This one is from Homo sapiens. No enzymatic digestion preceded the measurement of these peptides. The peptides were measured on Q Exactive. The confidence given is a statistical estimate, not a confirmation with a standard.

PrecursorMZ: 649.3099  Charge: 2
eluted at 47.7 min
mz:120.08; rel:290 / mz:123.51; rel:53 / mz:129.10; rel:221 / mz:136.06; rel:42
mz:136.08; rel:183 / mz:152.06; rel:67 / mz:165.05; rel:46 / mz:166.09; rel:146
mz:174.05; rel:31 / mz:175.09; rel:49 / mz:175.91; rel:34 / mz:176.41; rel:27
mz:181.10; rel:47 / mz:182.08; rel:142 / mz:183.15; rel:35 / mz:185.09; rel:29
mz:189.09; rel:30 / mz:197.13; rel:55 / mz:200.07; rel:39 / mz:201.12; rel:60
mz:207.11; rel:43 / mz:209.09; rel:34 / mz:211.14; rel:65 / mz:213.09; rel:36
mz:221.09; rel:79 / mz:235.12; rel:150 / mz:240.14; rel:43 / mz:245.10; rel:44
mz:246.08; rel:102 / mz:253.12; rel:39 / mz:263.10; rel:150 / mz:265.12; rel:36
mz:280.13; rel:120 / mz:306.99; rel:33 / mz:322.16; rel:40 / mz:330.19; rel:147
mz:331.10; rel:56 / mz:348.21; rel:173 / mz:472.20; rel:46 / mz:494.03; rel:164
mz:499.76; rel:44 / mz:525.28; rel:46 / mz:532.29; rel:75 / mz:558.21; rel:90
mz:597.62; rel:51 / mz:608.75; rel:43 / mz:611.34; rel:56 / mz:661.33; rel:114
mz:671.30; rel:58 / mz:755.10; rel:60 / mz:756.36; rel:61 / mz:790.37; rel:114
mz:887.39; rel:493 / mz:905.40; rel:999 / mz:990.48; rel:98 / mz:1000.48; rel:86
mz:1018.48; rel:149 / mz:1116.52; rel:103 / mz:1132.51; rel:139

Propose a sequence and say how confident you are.
HPIPSEEDINF
Confidence in the match: near certain, 99%

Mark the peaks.
y1 at 166.09 | y2 at 280.13 | b2 at 235.12 | b3 at 348.21 | b5 at 532.29 | b6 at 661.33 | b7 at 790.37 | b8 at 905.40 | b9 at 1018.48 | y2-NH3 at 263.10 | b3-H2O at 330.19 | b6-H2O^2 at 322.16 | b8-H2O at 887.39 | b9-H2O at 1000.48 | internal PI-CO at 183.15 | internal PS at 185.09 | internal PI at 211.14 | internal EDIN at 472.20 | internal PSEED at 558.21 | imm(F) at 120.08